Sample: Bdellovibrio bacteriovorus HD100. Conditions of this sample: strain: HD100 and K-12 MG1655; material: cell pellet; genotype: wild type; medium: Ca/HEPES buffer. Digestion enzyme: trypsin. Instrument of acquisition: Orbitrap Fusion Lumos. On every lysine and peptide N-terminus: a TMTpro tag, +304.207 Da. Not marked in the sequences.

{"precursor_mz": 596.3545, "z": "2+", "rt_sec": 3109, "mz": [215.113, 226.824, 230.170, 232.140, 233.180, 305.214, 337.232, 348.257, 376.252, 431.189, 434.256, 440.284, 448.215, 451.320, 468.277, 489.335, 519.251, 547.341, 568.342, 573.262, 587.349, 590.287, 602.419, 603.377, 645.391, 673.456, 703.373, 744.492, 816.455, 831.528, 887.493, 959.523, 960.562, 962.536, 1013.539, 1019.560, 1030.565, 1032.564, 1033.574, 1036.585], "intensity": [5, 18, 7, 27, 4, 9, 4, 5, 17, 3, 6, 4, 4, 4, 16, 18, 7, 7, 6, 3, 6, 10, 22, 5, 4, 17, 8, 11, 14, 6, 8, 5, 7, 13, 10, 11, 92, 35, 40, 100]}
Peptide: ALIAASEGR, probability 99%
Mods: only the fixed ones; Calculated monoisotopic mass: 1190.6944 Da; Precursor error: +0.1 ppm; Matched intensity: 33%; Backbone bonds with an ion: 7 of 8; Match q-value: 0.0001; Protein match: Putative membrane protein with protease subunit (Bd2675, Q6MJU3); Protein positions: 189-197; Species: Bdellovibrio bacteriovorus; Measured neutral mass: 1190.694 Da; Stretches of unproven order: G8-R9
Interpreted peaks: 215.11 (y2-NH3) | 232.14 (y2) | 305.21 (cleaved tag) | 348.26 (a1) | 376.25 (b1) | 431.19 (y4-NH3) | 448.22 (y4) | 489.34 (b2) | 519.25 (y5) | 573.26 (y6-NH3) | 587.35 (p-H2O^2) | 590.29 (y6) | 602.42 (b3) | 673.46 (b4) | 703.37 (y7) | 744.49 (b5) | 816.46 (y8) | 831.53 (b6) | 960.56 (b7)